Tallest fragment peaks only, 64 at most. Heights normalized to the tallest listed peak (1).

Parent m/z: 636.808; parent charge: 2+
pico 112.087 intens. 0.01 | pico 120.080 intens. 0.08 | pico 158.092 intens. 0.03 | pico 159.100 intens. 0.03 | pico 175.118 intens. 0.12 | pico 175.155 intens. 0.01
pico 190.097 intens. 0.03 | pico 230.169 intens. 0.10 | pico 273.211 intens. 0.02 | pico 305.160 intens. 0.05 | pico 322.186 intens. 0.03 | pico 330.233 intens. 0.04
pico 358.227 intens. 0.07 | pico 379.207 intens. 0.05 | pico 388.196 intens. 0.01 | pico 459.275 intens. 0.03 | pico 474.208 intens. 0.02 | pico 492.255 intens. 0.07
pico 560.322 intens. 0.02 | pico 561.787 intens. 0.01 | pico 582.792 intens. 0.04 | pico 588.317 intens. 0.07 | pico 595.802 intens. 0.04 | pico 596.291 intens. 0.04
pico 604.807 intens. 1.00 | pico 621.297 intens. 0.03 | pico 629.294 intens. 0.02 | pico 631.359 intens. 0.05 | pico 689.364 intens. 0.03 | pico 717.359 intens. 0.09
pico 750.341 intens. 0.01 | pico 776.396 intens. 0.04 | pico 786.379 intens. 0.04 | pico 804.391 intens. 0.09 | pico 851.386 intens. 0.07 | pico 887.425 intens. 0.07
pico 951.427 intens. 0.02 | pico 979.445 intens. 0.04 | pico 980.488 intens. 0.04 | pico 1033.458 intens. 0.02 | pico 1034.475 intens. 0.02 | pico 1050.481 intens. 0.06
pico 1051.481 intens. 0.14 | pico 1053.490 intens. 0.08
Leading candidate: (tmt)-QTEESM(ox)FR
Chance of being right: 99%
Matched intensity: 74% | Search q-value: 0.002 | Precursor neutral mass: 1271.601 Da | Residues the ladder does not order: none
Interpreted peaks:
mz,ion
604.807,prec-CH4SO++
175.118,y1
230.169,cleaved tag
804.391,b5
717.359,b4
120.080,imm F
492.255,y4-CH4SO
588.317,b3
887.425,b6-CH4SO
358.227,b1
851.386,y7-CH4SO
305.160,y2-NH3
330.233,a1
786.379,b5-H2O
776.396,a5
689.364,a4
621.297,y5-CH4SO
158.092,y1-NH3
322.186,y2
459.275,b2
560.322,a3
951.427,b6
112.087,imm R-NH3
750.341,y6-CH4SO

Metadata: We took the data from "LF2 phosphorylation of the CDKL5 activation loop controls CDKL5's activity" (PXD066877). The specimen is from Chlamydomonas reinhardtii. Enzyme used for proteolysis: trypsin. Fragmentation technique: HCD.